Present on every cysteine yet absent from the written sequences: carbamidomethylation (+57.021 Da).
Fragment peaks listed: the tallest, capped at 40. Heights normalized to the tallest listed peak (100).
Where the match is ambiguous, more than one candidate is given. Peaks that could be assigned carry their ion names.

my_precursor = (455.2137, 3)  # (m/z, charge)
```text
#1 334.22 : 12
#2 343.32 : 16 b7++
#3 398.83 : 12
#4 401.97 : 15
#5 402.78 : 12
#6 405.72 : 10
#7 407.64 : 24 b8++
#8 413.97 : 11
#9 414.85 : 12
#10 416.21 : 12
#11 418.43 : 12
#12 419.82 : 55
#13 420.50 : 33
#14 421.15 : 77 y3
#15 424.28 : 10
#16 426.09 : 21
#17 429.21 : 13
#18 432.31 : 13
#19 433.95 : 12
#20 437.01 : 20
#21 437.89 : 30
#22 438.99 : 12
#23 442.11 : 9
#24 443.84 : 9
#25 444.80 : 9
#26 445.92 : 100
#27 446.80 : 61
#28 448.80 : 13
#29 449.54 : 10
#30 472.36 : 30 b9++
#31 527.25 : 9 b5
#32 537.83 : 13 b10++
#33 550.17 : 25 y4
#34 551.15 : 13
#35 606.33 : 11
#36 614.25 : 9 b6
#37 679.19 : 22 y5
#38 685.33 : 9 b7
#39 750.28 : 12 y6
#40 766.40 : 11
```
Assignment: RAGELSAEEMDR (high, 99%)
Modifications: none | Theoretical neutral mass: 1362.6198 Da | Intensity explained: 30% | Backbone bonds with an ion: 6 of 11 | Precursor neutral mass: 1362.619 Da | Residues the ladder does not order: R1-L5, D11-R12

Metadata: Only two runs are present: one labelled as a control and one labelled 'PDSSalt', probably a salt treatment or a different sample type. For digestion, trypsin was used. MS2 fragmentation method: CID. Low-resolution MS/MS; allow 0.5 m/z on fragment masses.